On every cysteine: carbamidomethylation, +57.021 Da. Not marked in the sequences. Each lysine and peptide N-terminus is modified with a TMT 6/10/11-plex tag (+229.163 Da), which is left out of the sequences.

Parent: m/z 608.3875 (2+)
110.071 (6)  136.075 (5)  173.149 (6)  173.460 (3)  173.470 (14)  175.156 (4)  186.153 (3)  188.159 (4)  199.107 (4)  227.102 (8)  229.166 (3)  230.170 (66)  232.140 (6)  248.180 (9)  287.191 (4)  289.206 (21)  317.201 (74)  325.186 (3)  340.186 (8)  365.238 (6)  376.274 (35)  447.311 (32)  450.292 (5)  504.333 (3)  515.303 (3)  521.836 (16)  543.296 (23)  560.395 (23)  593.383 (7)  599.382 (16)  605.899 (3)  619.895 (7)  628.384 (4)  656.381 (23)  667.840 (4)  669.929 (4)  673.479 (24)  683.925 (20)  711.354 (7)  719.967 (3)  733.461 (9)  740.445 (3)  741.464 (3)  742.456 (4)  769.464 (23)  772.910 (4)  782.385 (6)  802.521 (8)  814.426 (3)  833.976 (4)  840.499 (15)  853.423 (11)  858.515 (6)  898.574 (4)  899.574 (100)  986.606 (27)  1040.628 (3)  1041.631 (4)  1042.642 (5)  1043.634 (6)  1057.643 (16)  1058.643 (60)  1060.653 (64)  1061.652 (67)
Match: SPELLAK
Certainty: 99%
Modifications: only the fixed ones; Calculated mass: 1214.7640 Da
Fragment annotation:
- y1, 376.274
- y2, 447.311
- y3, 560.395
- y4, 673.479
- y5, 802.521
- y6, 899.574
- y6 2+, 450.292
- b1, 317.201
- b3, 543.296
- b4, 656.381
- b5, 769.464
- b6, 840.499
- a1, 289.206
- a3, 515.303
- a4, 628.384
- a5, 741.464
- prec-H2O 2+, 599.382
- internal-PE-CO, 199.107
- internal-PE, 227.102
- internal-PEL, 340.186
- cleaved tag, 230.170

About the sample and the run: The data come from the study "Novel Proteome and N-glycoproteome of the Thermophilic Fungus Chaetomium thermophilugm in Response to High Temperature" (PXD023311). Sample from Thermochaetoides thermophila. Experimental condition: strain: CGMCC 3.17990; material: mycelium; medium: CCM medium; time: 3 days growth; temperature: 30, 50 and 55 °C mixed in one TMT set; fraction: 8. The enzyme used for digestion was trypsin. These are HCD spectra acquired on Q Exactive Plus.